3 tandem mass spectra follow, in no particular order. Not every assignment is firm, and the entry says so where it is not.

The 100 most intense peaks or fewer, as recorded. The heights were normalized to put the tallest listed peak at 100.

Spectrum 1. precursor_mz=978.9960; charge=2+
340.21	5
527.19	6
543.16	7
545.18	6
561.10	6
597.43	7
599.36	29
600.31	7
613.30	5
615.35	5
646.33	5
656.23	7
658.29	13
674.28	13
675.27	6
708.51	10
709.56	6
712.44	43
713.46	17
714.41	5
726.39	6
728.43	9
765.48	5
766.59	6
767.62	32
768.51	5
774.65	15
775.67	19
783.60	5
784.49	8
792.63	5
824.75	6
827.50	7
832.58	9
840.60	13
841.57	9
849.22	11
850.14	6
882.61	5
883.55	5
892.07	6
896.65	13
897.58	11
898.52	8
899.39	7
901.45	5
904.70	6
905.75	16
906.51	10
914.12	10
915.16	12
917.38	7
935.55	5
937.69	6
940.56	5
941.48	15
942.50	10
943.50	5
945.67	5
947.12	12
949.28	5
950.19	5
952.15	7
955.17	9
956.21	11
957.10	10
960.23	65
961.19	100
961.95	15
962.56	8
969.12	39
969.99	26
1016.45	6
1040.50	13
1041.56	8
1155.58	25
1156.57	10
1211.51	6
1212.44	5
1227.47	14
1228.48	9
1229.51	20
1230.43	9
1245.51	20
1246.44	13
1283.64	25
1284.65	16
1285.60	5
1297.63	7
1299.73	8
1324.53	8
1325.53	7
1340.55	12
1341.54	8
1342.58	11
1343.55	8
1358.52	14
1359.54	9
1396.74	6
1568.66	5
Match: EYDH[Oxidation]IKDVNDLPELLK
P(correct): 65%
Other contenders: something unlisted (35%)
Neutral mass: 1955.977 Da
Explained peaks: b4-H2O at 543.16, b4 at 561.10, y5 at 599.36, y5 isotope at 600.31, a5 at 646.33, b5-H2O at 656.23, b5 at 674.28, b5 isotope at 675.27, y6 at 712.44, y6 isotope at 713.46, b12^2+ at 728.43, y13^2+ at 775.67, y7 at 827.50, b7 at 917.38, y8 at 941.48, y8 isotope at 942.50, b8 at 1016.45, y9 at 1040.50, y9 isotope at 1041.56, y10 at 1155.58, y10 isotope at 1156.57, b10-H2O at 1227.47, b10 at 1245.51, b10 isotope at 1246.44, y11 at 1283.64, y11 isotope at 1284.65, b11-H2O at 1340.55, b11 at 1358.52, b11 isotope at 1359.54, y12 at 1396.74

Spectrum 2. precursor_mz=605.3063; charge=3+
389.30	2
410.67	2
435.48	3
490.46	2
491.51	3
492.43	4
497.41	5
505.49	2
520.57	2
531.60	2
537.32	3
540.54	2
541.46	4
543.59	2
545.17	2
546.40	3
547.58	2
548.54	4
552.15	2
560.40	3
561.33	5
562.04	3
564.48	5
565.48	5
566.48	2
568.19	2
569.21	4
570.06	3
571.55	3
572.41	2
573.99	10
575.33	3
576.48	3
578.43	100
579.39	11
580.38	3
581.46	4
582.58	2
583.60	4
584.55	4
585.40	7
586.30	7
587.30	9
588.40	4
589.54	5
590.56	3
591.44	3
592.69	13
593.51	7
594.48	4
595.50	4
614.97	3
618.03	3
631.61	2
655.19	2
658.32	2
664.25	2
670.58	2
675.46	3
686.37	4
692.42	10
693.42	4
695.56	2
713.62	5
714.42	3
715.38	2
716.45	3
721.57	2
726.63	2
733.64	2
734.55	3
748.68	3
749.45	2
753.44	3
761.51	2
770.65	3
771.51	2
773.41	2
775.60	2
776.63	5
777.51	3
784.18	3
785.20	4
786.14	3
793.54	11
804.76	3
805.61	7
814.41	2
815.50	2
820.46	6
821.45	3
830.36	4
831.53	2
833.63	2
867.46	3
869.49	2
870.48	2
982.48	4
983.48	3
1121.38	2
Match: NIDELTSGYQIDFIGK at M+1
P(correct): 99%
Formula: C81H125N19O28 | Monoisotopic mass: 1811.8941 Da | Neutral mass: 1812.897 Da (M+1 peak)
Explained peaks: b5 at 585.40, b6 at 686.37, y6 at 692.42, y6 isotope at 693.42, b7 at 773.41, y14^2+ at 793.54, y7 at 820.46, y7 isotope at 821.45, b8 at 830.36, b8 isotope at 831.53

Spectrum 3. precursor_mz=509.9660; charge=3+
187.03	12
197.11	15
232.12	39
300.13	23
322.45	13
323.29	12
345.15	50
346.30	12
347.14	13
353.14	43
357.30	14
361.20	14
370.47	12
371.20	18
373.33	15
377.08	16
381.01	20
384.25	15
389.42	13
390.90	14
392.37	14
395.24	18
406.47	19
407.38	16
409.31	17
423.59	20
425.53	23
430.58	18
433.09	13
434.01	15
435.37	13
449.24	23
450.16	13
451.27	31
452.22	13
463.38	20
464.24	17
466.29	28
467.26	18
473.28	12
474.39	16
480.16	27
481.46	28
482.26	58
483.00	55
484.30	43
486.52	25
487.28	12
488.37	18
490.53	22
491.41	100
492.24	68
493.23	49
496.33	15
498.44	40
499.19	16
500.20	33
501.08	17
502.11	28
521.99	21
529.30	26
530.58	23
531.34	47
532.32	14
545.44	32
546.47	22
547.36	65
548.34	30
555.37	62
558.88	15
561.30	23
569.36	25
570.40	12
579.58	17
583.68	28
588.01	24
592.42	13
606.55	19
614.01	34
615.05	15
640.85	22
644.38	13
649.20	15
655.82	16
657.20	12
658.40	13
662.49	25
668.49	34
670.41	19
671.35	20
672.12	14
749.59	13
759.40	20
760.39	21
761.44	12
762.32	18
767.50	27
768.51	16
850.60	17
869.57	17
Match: ADLALALVTLW[Oxidation]LGR
P(correct): 70%
Other contenders: something unlisted (30%)
Neutral mass: 1526.876 Da
Explained peaks: b2 at 187.03, y2 at 232.12, b3 at 300.13, y3 at 345.15, b4 at 371.20, b8^2+ at 384.25, b5-H2O at 466.29, b5 at 484.30, b10^2+ at 491.41, y4-H2O at 529.30, y4 at 547.36, y4 isotope at 548.34, b6 at 555.37, y10^2+ at 579.58, b11^2+ at 592.42, b7 or b13-H2O^2+ at 668.49, y6 at 761.44, b8 at 767.50, b8 isotope at 768.51

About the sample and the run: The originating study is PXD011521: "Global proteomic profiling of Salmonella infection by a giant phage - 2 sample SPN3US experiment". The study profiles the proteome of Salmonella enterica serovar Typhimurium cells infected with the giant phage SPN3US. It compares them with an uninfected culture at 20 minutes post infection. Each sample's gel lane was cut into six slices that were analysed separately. Enzyme: trypsin. Mass spectrometer used: LTQ Orbitrap Velos. Fragment tolerance: 0.5 m/z.